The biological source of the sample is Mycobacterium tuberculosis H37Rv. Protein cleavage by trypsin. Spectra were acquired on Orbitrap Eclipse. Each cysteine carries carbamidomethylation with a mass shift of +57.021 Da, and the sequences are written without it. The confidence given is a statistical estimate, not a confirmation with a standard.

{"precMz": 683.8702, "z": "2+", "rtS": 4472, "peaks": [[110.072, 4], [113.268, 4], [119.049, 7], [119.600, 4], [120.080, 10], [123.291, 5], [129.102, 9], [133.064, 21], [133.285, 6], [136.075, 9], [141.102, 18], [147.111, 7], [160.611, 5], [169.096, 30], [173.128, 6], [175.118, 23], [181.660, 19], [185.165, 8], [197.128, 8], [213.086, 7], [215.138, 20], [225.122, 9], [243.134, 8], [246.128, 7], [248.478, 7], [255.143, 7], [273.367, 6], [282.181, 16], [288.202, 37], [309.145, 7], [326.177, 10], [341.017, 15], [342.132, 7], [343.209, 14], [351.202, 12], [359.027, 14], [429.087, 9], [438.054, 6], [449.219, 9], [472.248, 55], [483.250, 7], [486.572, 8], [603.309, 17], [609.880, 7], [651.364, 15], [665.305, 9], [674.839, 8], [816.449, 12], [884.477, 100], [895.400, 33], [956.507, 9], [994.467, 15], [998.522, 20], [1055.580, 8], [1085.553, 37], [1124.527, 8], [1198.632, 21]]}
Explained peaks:
a2: 141.102
b2: 169.096
y1: 175.118
b3: 282.181
y2: 288.202
b4-H2O: 351.202
b5: 483.250
y5: 603.309
y8: 884.477
y9: 998.522
y10: 1085.553
y11: 1198.632
Candidate peptides:
1) PALSNPAIAEDLR (prob. 0.99)
Modifications: none; Formula: C59H99N17O20; Intensity explained: 41%; Backbone bonds with an ion: 7 of 12; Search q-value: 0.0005; From protein: Probable oxidoreductase (Rv0077c, O53622); Location: 182-194; Species: Mycobacterium tuberculosis; Order taken from the database: P1-A2, P6-I8, A9-D11